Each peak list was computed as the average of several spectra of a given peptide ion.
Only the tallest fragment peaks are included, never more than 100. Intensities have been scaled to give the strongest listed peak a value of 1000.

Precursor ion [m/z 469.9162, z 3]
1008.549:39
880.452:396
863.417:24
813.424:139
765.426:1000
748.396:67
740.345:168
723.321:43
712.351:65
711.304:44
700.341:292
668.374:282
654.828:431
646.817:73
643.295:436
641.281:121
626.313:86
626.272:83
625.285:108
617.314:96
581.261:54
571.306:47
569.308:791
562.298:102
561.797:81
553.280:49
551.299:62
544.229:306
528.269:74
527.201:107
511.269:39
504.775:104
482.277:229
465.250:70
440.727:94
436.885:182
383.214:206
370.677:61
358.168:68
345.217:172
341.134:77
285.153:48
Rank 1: VGENKDPVSHGIR, high
Modified residues: none
Formula: C59H98N20O20
Calculated mass: 1406.7266 Da
Share of listed intensity explained: 80%
Bonds covered: 10 of 12
Residues the ladder does not order: G11-R13
Fragment ions: 285.153 is y5++, 345.217 is y3, 358.168 is int(NKD), 370.677 is b7++, 383.214 is y7++, 436.885 is y12+++, 440.727 is y8++, 465.250 is y4-NH3, 482.277 is y4, 504.775 is y9++, 528.269 is b5, 551.299 is y5-H2O, 553.280 is y10-NH3++, 561.797 is y10++, 562.298 is y10++ isotope, 569.308 is y5, 625.285 is b6-H2O, 626.272 is b6-NH3, 626.313 is y11++, 643.295 is b6, 654.828 is y12++, 668.374 is y6, 712.351 is a7, 723.321 is b7-NH3, 740.345 is b7, 748.396 is y7-NH3, 765.426 is y7, 863.417 is y8-NH3, 880.452 is y8, 1008.549 is y9

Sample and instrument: Taxon: Zea mays. The method of fragmentation was CID.